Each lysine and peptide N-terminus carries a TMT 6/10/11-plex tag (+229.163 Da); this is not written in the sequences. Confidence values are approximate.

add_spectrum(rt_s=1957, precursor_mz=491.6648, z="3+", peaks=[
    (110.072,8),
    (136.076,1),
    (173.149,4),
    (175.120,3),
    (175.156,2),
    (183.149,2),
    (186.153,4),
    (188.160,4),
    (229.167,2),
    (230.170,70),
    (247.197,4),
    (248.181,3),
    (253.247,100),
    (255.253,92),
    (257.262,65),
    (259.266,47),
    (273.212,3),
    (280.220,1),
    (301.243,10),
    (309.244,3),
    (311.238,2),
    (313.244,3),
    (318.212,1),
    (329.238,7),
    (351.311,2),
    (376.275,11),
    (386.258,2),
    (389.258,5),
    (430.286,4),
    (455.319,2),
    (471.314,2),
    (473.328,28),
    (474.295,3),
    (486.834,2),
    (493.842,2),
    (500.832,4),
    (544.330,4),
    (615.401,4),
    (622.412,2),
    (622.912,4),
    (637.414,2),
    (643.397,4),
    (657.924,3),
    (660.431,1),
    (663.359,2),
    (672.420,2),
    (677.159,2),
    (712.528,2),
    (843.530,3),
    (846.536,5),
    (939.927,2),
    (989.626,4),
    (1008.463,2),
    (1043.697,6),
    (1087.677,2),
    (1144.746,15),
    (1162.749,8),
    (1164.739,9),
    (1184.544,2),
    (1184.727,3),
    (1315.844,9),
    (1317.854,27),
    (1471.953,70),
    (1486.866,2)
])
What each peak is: intact tag 230.17, y2 473.33, y7 1144.75, y1 376.28, a1 301.24, b1 329.24, y6 1043.70, b6++ 500.83, b5 643.40, a5 615.40, b4 544.33, b2 430.29, y5++ 493.84, y2-H2O 455.32
Rank 1: VTGGVKPK, 0.90
Modified residues: only the fixed ones
Elemental formula: C59[13C]12H124N13[15N]3O16
Theoretical neutral mass: 1471.9695 Da
Matched intensity: 24%
Backbone bonds with an ion: 7 of 7
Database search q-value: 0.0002
Source protein: Glutathione reductase, cytosolic (Q43621)

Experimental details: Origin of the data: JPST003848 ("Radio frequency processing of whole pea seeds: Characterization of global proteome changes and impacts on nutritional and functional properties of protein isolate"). The sample was prepared from Lathyrus oleraceus subsp. oleraceus. Digestion enzyme: trypsin. The data come from Q Exactive.